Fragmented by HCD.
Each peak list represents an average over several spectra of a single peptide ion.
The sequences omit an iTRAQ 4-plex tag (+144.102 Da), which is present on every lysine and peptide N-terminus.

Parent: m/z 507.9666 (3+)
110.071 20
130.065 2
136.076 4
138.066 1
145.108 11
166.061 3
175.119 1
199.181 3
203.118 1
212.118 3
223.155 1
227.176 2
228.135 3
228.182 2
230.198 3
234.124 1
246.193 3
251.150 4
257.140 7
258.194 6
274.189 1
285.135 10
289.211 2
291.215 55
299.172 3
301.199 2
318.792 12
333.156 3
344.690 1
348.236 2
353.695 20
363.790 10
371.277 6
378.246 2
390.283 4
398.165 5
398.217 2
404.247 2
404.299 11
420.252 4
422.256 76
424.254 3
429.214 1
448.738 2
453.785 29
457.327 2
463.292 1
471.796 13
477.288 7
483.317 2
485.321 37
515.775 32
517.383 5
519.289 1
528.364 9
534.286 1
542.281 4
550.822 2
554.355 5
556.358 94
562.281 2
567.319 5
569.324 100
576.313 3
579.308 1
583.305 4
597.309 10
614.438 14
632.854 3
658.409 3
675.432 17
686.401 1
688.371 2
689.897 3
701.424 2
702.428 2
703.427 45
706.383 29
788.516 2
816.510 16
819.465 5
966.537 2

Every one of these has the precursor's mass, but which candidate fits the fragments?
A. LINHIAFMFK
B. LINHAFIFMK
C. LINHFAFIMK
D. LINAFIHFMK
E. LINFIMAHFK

Select D (LINAFIHFMK). Count of matched b and y ions: 9 for A, 11 for B, 9 for C, 18 for D and 7 for E.

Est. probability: 0.99
What each peak is: 291.215 is y(1) +K | 422.256 is y(2) +M | 569.324 is y(3) +F | 706.383 is y(4) +H | 353.695 is y(4)^2+ | 819.465 is y(5) +I | 966.537 is y(6) +F | 519.289 is y(7)^2+ +A | 576.313 is y(8)^2+ +N | 632.854 is y(9)^2+ +I | 258.194 is b(1) +L | 371.277 is b(2) +I | 485.321 is b(3) +N | 556.358 is b(4) +A | 703.427 is b(5) +F | 816.510 is b(6) +I | 477.288 is b(7)^2+ +H | 550.822 is b(8)^2+ +F | 274.189 is y(1)-NH3 | 404.247 is y(2)-H2O | 203.118 is y(2)-NH3^2+ | 688.371 is y(4)-H2O | 686.401 is b(5)-NH3 | 230.198 is a(1) | 457.327 is a(3) | 528.364 is a(4) | 675.432 is a(5) | 788.516 is a(6) | 223.155 is int(IH-CO) | 228.135 is int(IN) | 251.150 is int(IH) | 257.140 is int(HF-CO) | 285.135 is int(HF) | 299.172 is int(INA) | 333.156 is int(NAF) | 398.217 is int(FIH) | 110.071 is imm(H) | 145.108 is cleaved tag